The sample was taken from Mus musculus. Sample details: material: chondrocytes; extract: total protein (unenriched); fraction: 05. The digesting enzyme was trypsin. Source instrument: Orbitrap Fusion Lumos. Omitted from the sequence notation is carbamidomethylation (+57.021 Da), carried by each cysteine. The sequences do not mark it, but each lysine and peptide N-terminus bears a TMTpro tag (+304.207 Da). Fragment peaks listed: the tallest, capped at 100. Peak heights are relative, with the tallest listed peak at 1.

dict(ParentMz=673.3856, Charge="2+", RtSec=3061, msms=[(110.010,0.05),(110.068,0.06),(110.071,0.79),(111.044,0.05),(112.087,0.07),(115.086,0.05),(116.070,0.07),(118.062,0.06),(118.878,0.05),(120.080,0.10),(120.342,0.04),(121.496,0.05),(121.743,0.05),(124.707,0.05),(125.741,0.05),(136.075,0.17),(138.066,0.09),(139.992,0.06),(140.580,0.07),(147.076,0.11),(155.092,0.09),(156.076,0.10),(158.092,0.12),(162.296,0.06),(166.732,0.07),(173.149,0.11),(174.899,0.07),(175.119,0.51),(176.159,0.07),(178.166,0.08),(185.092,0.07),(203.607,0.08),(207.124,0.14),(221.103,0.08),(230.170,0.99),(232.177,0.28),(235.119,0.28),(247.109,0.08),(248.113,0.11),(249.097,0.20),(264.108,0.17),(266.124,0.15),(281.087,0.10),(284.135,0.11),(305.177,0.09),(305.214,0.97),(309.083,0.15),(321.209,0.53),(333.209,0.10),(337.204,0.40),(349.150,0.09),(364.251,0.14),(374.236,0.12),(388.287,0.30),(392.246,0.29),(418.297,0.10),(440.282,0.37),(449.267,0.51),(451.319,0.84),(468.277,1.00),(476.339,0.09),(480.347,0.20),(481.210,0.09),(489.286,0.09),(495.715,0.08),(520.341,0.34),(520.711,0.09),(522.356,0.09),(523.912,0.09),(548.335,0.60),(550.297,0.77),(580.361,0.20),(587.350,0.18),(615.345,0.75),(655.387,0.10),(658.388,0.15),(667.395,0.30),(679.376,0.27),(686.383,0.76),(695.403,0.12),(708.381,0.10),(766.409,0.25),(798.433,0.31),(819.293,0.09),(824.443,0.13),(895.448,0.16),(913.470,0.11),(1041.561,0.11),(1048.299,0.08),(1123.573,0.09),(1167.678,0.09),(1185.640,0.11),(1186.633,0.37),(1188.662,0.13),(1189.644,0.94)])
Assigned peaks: y1 +K = 451.319 | y2 +E = 580.361 | y3 +S = 667.395 | y4 +M = 798.433 | b1 +S = 392.246 | b2 +G = 449.267 | b3 +V = 548.335 | b4 +M = 679.376 | b5 +S = 766.409 | b6 +E = 895.448 | a1 = 364.251 | a3 = 520.341 | whole tag = 305.214
Proposed peptide: SGVMSEK 0.99
Mass error: -0.1 ppm
Explained intensity: 25%
Bonds covered: 6 of 6
Protein's organism: Mus musculus
Precursor neutral mass: 1344.757 Da